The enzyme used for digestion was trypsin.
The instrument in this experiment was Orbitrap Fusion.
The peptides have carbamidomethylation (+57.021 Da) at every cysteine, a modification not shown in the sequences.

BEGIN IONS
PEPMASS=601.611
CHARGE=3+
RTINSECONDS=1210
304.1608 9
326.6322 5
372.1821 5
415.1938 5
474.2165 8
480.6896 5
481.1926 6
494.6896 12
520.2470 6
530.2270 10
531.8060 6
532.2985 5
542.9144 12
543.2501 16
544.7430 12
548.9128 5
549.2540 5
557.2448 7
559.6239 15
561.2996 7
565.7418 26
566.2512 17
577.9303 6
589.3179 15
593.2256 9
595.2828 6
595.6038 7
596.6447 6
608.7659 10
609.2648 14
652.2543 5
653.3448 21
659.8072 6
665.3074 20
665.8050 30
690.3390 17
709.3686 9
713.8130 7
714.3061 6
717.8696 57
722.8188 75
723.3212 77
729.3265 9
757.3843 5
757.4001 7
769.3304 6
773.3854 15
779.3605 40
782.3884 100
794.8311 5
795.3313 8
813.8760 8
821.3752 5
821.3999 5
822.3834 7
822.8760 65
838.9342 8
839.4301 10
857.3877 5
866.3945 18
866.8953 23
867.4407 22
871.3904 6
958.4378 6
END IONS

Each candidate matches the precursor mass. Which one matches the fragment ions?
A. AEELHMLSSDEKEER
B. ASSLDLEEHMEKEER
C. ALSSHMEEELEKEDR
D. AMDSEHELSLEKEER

Best fit: B

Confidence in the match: 99%
Fragment annotation:
304.16: y2
561.30: y4
690.34: y5
821.38: y6
958.44: y7
608.77: y9++
665.31: y10++
722.82: y11++
779.36: y12++
822.88: y13++
866.39: y14++
577.93: y14+++
474.22: b5
557.24: b10++
415.19: y3-H2O
713.81: y11-H2O++
714.31: y11-NH3++
813.88: y13-H2O++
857.39: y14-H2O++
595.60: p-H2O+++
609.26: y9++ iso1
665.81: y10++ iso1
723.32: y11++ iso1
866.90: y14++ iso1